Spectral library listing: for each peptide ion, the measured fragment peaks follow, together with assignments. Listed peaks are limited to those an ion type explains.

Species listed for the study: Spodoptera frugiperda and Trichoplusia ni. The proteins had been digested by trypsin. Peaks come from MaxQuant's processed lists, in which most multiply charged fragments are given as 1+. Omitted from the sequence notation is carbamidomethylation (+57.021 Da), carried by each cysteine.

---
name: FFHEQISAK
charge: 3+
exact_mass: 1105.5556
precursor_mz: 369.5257
peak_mz: [110.072,120.081,129.102,130.086,147.113,218.150,305.182,432.203,675.366,812.425]
intensity: [88.91,100.00,18.93,13.65,17.77,4.98,7.27,3.98,5.00,10.96]
assignment: ["imm(H)","imm(F)","y1-18","y1-17","y1","y2","y3","b3","y6","y7"]
Match confidence: secure, 99%

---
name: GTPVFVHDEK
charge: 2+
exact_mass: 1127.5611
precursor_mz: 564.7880
peak_mz: [120.079,129.102,131.082,147.113,159.076,169.134,197.129,276.156,528.242,627.313,695.351,774.379,873.458,970.500]
intensity: [3.32,4.35,5.60,4.81,8.31,34.45,22.22,18.02,17.22,7.02,7.79,100.00,19.31,93.60]
assignment: ["imm(F)","y1-18","a2","y1","b2","internal PV-28","internal PV","y2","y4","y5","internal PVFVHD","y6","y7","y8"]
Match confidence: secure, 99%